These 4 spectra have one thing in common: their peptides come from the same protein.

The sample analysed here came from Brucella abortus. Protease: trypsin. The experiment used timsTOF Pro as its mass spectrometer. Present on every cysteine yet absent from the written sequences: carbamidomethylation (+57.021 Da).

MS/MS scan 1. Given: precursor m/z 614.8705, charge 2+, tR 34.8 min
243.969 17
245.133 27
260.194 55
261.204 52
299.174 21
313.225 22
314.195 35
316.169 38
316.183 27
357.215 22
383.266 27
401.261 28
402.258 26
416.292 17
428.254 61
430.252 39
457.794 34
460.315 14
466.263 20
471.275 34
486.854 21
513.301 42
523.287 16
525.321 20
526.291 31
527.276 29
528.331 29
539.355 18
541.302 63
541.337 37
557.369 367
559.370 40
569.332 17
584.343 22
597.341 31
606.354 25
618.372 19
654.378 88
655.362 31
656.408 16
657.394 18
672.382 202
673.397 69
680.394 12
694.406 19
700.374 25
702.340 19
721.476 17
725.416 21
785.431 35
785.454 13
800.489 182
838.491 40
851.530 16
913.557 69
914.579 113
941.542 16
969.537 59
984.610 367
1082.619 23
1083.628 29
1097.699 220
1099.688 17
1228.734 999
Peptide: MLALKDPSLLK
ID confidence: high
Explained peaks: 245.133 = b2 | 260.194 = y2 | 313.225 = int. ALK | 316.169 = b3 | 357.215 = int. LKD | 428.254 = int. ALKD | 460.315 = y4 | 539.355 = y5-H2O | 557.369 = y5 | 606.354 = prec-NH3++ | 654.378 = y6-H2O | 655.362 = y6-NH3 | 672.382 = b6 | 800.489 = y7 | 913.557 = y8 | 969.537 = b9 | 984.610 = y9 | 1082.619 = b10 | 1083.628 = b10 isotope | 1097.699 = y10 | 1228.734 = prec

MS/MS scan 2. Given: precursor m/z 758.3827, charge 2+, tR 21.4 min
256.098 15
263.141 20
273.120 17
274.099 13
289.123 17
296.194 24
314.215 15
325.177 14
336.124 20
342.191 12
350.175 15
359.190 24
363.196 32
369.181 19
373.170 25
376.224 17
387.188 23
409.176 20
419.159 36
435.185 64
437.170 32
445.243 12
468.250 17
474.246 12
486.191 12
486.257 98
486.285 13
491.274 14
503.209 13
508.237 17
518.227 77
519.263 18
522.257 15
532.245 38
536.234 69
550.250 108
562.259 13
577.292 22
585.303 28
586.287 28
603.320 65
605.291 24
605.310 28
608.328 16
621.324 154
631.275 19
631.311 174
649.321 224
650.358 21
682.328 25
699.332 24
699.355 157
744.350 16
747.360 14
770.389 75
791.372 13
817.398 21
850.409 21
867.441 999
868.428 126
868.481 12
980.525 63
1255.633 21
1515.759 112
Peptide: VYGDTIPAPQNGQR
ID confidence: high
Explained peaks: 263.141 = b2 | 342.191 = y3-H2O | 387.188 = int. GDTI | 435.185 = b4 | 474.246 = y4 | 508.237 = a5 | 518.227 = b5-H2O | 536.234 = b5 | 621.324 = a6 | 631.311 = b6-H2O | 649.321 = b6 | 682.328 = y6-NH3 | 699.355 = y6 | 770.389 = y7 | 817.398 = b8 | 850.409 = y8-NH3 | 867.441 = y8 | 980.525 = y9 | 1515.759 = prec

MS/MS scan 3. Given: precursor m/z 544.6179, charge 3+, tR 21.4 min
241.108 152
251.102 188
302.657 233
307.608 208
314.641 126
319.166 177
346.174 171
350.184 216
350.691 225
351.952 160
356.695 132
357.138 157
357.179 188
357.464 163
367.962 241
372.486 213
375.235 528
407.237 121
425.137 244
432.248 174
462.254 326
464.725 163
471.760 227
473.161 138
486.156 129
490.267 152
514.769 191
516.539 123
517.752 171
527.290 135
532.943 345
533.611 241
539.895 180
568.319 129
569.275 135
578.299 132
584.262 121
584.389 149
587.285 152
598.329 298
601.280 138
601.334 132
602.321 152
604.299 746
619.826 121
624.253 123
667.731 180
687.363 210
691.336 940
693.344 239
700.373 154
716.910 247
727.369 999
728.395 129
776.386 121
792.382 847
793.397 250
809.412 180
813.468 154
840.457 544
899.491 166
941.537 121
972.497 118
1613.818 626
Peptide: AREIGAELTSNDTVR
ID confidence: high
Explained peaks: 302.657 = y5++ | 346.174 = y6++ | 375.235 = y3 | 462.254 = b9-H2O++ | 490.267 = y4 | 514.769 = b10++ | 517.752 = y9++ | 527.290 = b5 | 587.285 = y5-NH3 | 598.329 = b6 | 604.299 = y5 | 691.336 = y6 | 727.369 = b7 | 792.382 = y7 | 840.457 = b8

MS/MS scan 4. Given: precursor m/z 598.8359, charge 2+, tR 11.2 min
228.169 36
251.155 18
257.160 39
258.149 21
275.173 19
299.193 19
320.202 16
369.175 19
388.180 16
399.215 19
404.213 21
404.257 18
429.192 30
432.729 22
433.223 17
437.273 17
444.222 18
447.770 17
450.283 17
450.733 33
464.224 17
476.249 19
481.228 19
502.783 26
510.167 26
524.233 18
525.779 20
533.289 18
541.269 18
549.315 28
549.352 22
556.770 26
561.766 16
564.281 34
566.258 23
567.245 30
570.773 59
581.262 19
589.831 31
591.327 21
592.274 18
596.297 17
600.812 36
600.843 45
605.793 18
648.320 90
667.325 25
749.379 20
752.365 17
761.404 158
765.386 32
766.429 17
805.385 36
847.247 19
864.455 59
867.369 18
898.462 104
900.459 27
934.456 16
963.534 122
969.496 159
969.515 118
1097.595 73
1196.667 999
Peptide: VKAHIEDAVSK
ID confidence: high
Explained peaks: 228.169 = b2 | 404.257 = y4 | 432.729 = b8++ | 450.283 = int. KAHI | 476.249 = y9-H2O++ | 525.779 = b10++ | 549.352 = b5 | 589.831 = prec-H2O++ | 648.320 = y6 | 761.404 = y7 | 864.455 = b8 | 898.462 = y8 | 963.534 = b9 | 969.496 = y9 | 1097.595 = y10 | 1196.667 = prec

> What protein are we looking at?
GabD, succinate-semialdehyde dehydrogenase (gabD, Q57BN6).

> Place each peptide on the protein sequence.
MLALKDPSLLK (1-11), VYGDTIPAPQNGQR (127-140), AREIGAELTSNDTVR (214-228), VKAHIEDAVSK (341-351).

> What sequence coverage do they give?
Residues covered: 51; residues in the protein: 483; coverage: 11%.